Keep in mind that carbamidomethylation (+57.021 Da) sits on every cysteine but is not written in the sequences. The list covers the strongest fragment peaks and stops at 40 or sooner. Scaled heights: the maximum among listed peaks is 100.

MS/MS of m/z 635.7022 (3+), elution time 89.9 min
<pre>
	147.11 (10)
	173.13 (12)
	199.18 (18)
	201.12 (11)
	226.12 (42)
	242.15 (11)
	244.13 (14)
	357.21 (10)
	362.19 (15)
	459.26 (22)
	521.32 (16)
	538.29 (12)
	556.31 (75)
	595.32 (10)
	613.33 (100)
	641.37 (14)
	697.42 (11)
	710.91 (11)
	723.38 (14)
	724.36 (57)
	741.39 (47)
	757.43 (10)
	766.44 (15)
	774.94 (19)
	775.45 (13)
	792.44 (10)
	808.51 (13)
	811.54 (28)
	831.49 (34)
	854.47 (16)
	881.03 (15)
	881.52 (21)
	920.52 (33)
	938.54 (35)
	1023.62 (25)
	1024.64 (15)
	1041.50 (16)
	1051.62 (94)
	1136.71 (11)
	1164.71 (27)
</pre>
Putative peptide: (carb)-TVLQRPLSLIQGPPGTGK (confidence 99%)
Molecular formula: C84H145N25O25 | Monoisotopic mass: 1904.0843 Da | Explained intensity: 86% | Bond coverage: 12 of 17 | Species: Homo sapiens
Peak annotations:
<pre>
	147.11 (10) [y1]
	173.13 (12) [internal-LS-28]
	199.18 (18) [n/a]
	201.12 (11) [internal-LS]
	226.12 (42) [b2-18]
	242.15 (11) [internal-LQ]
	244.13 (14) [b2]
	357.21 (10) [b3]
	362.19 (15) [y8-18^2]
	459.26 (22) [y5]
	521.32 (16) [n/a]
	538.29 (12) [y6-18]
	556.31 (75) [y6]
	595.32 (10) [y7-18]
	613.33 (100) [y7]
	641.37 (14) [b5]
	697.42 (11) [n/a]
	710.91 (11) [y14^2]
	723.38 (14) [y8-18]
	724.36 (57) [y8-17]
	741.39 (47) [y8]
	757.43 (10) [n/a]
	766.44 (15) [y15-17^2]
	774.94 (19) [y15^2]
	775.45 (13) [n/a]
	792.44 (10) [b15-17^2]
	808.51 (13) [n/a]
	811.54 (28) [n/a]
	831.49 (34) [y16^2]
	854.47 (16) [y9]
	881.03 (15) [y17^2]
	881.52 (21) [y17^2+i]
	920.52 (33) [b8-18]
	938.54 (35) [b8]
	1023.62 (25) [a9]
	1024.64 (15) [n/a]
	1041.50 (16) [n/a]
	1051.62 (94) [b9]
	1136.71 (11) [a10]
	1164.71 (27) [b10]
</pre>

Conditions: Species of origin: Homo sapiens. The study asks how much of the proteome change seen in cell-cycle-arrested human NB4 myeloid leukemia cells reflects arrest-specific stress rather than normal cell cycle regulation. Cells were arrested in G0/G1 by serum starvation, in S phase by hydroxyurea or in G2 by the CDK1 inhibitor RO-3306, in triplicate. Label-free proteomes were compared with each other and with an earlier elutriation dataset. Recorded for this sample: strain: NB4; material: cells; medium: RPMI-1640; method: label-free nanoLC-MS/MS, Q Exactive, Top10 HCD. Peptides were produced with trypsin as the protease. MS2 fragmentation method: HCD.